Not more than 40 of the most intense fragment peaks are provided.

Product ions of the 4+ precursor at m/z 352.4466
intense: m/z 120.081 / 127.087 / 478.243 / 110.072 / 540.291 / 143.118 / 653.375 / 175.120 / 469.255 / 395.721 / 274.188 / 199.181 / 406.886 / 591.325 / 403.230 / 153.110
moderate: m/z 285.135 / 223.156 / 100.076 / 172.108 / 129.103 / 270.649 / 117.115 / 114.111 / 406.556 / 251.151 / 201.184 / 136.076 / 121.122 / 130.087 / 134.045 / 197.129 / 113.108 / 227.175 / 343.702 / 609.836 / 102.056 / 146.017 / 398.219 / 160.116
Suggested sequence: [+43.0058]-KQGIFHIHEVR
Conf.: 99%
PTMs: carbamylation on the N-terminus; Molecular formula: C63H99N21O16; Monoisotopic mass: 1405.7579 Da; Intensity explained: 54%; Bonds covered: 8 of 10; From protein: Acyl-coenzyme A thioesterase 9, mitochondrial (ACOT9, Q9Y305); Residues: 31-41; Protein's organism: Homo sapiens
Labelled peaks:
| m/z | ion |
|---|---|
| 120.08 | immonium F |
| 110.07 | immonium H |
| 540.29 | y4 |
| 653.38 | y5 |
| 175.12 | y1 |
| 469.26 | y7^2 |
| 395.72 | y6^2 |
| 274.19 | y2 |
| 403.23 | y3 |
| 285.14 | internal FH |
| 223.16 | internal HI-CO |
| 172.11 | b1 |
| 270.65 | y4^2 |
| 251.15 | internal HI |
| 102.06 | immonium E |
| 398.22 | internal IFH |

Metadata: The material is from Homo sapiens. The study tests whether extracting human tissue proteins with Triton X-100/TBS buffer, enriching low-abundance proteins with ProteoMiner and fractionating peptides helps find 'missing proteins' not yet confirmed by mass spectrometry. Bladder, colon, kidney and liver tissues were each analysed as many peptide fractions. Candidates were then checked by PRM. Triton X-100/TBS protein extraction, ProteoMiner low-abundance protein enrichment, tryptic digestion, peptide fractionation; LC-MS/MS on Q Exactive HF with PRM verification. The digestion used trypsin. For these spectra the fragmentation method was HCD.